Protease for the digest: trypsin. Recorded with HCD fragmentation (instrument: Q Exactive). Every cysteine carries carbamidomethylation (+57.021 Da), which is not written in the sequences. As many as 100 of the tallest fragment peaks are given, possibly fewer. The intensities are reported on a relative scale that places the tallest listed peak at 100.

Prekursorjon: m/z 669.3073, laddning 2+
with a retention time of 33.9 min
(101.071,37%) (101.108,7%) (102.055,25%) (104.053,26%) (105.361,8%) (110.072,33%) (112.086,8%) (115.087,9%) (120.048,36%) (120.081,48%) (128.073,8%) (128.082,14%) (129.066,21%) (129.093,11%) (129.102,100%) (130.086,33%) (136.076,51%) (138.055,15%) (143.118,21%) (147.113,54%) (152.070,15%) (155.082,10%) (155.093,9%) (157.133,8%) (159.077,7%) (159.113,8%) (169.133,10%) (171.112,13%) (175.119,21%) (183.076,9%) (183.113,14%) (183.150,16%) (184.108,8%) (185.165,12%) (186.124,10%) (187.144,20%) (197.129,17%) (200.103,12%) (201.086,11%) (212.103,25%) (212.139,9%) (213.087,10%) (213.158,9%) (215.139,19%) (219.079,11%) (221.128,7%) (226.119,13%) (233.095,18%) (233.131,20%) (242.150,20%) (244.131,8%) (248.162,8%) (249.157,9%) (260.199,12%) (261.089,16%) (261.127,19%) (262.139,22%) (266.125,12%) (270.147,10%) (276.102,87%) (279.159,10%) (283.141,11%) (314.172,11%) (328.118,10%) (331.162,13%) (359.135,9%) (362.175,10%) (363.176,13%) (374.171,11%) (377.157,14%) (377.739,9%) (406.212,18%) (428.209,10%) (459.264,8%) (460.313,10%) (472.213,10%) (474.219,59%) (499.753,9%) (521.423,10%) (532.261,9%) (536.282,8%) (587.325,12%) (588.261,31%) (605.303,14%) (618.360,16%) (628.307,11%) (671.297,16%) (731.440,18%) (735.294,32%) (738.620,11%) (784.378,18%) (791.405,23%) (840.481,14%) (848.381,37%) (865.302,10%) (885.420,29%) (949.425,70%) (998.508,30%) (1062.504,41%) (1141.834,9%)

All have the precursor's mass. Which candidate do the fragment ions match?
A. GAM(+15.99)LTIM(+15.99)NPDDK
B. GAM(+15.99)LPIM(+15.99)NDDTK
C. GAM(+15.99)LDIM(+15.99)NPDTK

Chosen: A (GAM(+15.99)LTIM(+15.99)NPDDK).

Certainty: confident
Matched peaks: 129.102: y1-H2O, 276.102: b3, 949.425: y8, 474.219: y4, 147.113: y1, 1062.504: y9, 101.071: a2, 848.381: y7, 130.086: y1-NH3, 735.294: y6, 588.261: y5, 998.508: y9-CH4SO, 104.053: imm M, 212.103: b3-CH4SO, 262.139: y2, 129.066: b2, 784.378: y7-CH4SO, 671.297: y6-CH4SO, 362.175: int(M(+15.99)LT), 359.135: int(M(+15.99)NP), 244.131: y2-H2O, 101.108: imm K